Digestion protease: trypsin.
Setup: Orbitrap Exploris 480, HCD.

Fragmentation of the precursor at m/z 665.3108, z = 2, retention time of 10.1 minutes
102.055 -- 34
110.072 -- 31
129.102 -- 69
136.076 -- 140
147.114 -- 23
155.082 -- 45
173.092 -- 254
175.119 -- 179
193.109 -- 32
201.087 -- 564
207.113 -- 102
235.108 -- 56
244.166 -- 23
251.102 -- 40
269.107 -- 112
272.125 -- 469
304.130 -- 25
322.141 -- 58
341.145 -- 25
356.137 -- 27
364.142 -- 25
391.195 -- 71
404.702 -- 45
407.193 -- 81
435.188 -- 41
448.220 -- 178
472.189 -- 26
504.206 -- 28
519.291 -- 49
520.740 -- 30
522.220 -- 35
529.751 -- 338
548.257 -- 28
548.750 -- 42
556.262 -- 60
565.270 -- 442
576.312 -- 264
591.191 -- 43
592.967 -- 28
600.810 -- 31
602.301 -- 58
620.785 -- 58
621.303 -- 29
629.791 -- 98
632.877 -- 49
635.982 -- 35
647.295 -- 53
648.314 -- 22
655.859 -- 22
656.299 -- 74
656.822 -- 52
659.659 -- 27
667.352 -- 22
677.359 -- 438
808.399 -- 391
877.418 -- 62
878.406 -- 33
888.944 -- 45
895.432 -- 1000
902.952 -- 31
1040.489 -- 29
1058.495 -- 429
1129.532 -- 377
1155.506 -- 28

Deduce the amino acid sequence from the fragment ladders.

A neutral mass of 1328.607 Da follows from the precursor at m/z 665.3108 with charge 2+.

From a start of water plus a proton (19.018), the y ions read from the C-terminal end:
y1 175.119: +156.101 = R
y3 391.195: +216.076 = a gap that may be C + L/I, or D + T, or E + S (this step gives no order)
y4 519.291: +128.096 = K
y5 576.312: +57.021 = G
y6 677.359: +101.047 = T
y7 808.399: +131.040 = M
y8 895.432: +87.033 = S
y9 1058.495: +163.063 = Y
y10 1129.532: +71.037 = A
Last y ion to MH+: 200.08 = a gap that may be A + E (this step gives no order)

Reading from the N-terminal end, the b series starts at a proton (1.007):
b2 201.087: +200.080 = a gap that may be A + E, or C + P (this step gives no order)
b3 272.125: +71.038 = A
b4 435.188: +163.063 = Y
b5 522.220: +87.032 = S
b? 1155.506: +633.286 = unidentified residues
From the last b ion to the whole peptide (MH+ - H2O): 156.10 = R

These steps get as far as [200.080 Da]AYSMTGK[216.076 Da]R, leaving the gaps open.

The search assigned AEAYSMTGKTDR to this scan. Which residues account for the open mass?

AE accounts for the 200.080 gap (calc. 200.080).
TD accounts for the 216.076 gap (calc. 216.075).
Its calculated mass is 1328.603 Da, and the precursor gives 1328.607.

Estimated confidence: secure, 99%
Ions assigned: y(8) (895.43) | b(2) (201.09) | b(3) (272.13) | y(10)^2 (565.27) | y(6) (677.36) | y(9) (1058.50) | y(7) (808.40) | y(10) (1129.53) | y(9)^2 (529.75) | y(5) (576.31) | a(2) (173.09) | y(1) (175.12) | y(8)^2 (448.22) | imm Y (136.08) | internal AY-CO (207.11) | y(11)^2 (629.79) | a(4) (407.19) | p-H2O^2 (656.30) | y(3) (391.20) | y(8)-H2O (877.42) | y(10)-H2O^2 (556.26) | y(11)-H2O^2 (620.79) | internal AYS (322.14) | internal AY (235.11) | y(4) (519.29) | y(7)^2 (404.70) | b(4) (435.19) | internal YS (251.10) | b(5) (522.22) | imm E (102.06) | y(8)-NH3 (878.41) | b(10)^2 (520.74) | b(5)-H2O (504.21) | b(11) (1155.51) | internal AYS-H2O (304.13)